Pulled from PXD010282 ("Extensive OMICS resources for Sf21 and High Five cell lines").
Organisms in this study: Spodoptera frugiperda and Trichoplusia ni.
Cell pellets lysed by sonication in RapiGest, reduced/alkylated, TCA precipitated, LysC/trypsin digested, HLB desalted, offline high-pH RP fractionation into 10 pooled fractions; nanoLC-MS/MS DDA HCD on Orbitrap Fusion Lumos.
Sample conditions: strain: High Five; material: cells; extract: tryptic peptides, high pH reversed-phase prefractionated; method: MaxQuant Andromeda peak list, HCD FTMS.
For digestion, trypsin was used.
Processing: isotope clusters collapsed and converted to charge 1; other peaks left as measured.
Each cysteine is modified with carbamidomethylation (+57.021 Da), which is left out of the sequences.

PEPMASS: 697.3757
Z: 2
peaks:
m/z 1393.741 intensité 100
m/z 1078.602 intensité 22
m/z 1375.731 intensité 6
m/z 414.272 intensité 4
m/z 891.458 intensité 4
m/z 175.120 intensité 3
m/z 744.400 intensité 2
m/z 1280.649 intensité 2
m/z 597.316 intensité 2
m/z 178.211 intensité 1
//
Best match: LSDGLFLETSRR, probability 90%
Chemical formula: C60H100N18O20
Calculated monoisotopic mass: 1392.7361 Da
Mass error: +0.5 ppm
Share of listed intensity explained: 93%
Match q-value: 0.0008
Observed mass: 1392.737 Da
Fragment ions:
mz,ion
175.120,y1
1078.602,y9
597.316,y10^2
1280.649,y11
744.400,y6-NH3
891.458,y7-NH3
1393.741,p